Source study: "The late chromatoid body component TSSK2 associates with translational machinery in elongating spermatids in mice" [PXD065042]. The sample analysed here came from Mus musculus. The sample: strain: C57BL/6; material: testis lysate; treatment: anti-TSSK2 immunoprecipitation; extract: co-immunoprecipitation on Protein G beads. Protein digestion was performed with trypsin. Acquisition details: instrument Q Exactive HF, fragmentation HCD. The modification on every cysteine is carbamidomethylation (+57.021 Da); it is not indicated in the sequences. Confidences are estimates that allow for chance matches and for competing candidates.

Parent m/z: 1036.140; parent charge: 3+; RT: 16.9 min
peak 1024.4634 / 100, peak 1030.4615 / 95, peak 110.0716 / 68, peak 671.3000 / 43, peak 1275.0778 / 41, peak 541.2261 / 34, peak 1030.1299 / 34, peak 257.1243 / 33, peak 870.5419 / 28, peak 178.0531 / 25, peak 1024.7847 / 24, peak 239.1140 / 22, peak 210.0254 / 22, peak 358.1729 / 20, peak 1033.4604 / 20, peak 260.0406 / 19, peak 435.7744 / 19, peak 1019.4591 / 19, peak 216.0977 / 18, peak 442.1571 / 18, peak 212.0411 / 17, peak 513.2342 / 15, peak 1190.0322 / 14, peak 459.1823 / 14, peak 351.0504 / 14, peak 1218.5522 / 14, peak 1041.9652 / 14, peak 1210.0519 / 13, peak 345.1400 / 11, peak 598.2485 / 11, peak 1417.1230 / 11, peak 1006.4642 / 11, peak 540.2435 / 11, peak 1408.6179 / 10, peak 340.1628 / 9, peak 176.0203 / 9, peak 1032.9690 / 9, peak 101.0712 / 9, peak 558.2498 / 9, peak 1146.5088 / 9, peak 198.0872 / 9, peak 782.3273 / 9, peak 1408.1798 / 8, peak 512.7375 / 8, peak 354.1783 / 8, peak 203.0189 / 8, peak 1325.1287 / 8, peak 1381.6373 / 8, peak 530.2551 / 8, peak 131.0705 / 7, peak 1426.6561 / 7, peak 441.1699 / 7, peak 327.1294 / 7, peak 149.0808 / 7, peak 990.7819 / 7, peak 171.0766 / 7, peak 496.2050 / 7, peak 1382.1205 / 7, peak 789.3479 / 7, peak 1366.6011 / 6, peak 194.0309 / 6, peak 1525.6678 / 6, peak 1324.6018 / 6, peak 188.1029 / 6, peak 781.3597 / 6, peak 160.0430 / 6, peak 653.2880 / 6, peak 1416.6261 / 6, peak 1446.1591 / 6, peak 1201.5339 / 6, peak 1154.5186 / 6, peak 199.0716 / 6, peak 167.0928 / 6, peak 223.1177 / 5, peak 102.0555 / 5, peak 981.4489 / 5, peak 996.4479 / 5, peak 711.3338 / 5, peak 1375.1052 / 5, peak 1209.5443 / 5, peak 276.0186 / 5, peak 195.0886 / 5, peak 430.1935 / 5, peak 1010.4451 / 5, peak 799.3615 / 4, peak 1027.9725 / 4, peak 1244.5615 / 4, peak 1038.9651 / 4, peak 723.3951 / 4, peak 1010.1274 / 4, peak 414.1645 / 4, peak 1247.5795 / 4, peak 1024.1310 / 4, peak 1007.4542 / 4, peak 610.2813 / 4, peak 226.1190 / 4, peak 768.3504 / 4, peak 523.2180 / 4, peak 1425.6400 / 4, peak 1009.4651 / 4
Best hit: QSENVGLSSELNRDTEEGHPQQPSETHT
How sure: 90%
Lower-ranked matches: -
PTMs: none | Molecular formula: C125H196N40O53 | Theoretical neutral mass: 3105.3871 Da | Explained intensity: 70% | Organism: Mus musculus | Observed mass: 3105.398 Da | Residues whose order the peaks leave open: Q1-S2, G6-L7, S9-D14, T15-E17, G18-H19, P20-Q21, P23-E25, H27-T28
Matched peaks: 101.0712 is a1, 102.0555 is y1-H2O, 110.0716 is imm H, 167.0928 is GH-CO internal, 188.1029 is a2, 195.0886 is GH internal, 198.0872 is b2-H2O, 199.0716 is b2-NH3, 216.0977 is b2, 226.1190 is PQ internal, 239.1140 is y2-H2O, 257.1243 is y2, 327.1294 is b3-H2O, 340.1628 is y3-H2O, 345.1400 is b3, 354.1783 is PQQ internal, 358.1729 is y3, 430.1935 is SENV internal, 441.1699 is b4-H2O, 442.1571 is b4-NH3, 459.1823 is b4, 512.7375 is y9++, 530.2551 is a5, 540.2435 is b5-H2O, 541.2261 is b5-NH3, 558.2498 is b5, 598.2485 is b6-NH3, 653.2880 is y6-H2O, 671.3000 is y6, 711.3338 is b7-NH3, 781.3597 is y7-H2O, 782.3273 is y7-NH3, 789.3479 is y14++, 799.3615 is y7, 1006.4642 is y9-H2O, 1007.4542 is y9-NH3, 1024.4634 is y9, 1030.1299 is precursor-H2O+++, 1030.4615 is precursor-NH3+++, 1032.9690 is b19-H2O++, 1033.4604 is b19-NH3++, 1041.9652 is b19++, 1146.5088 is y20++, 1154.5186 is b21++, 1190.0322 is y21++, 1201.5339 is y11-NH3, 1209.5443 is b22-H2O++, 1210.0519 is b22-NH3++, 1218.5522 is y11, 1275.0778 is y23++, 1324.6018 is y24++, 1366.6011 is b25-NH3++, 1375.1052 is b25++, 1381.6373 is y25++, 1416.6261 is b26-H2O++, 1417.1230 is b26-NH3++, 1425.6400 is b26++, 1446.1591 is y26++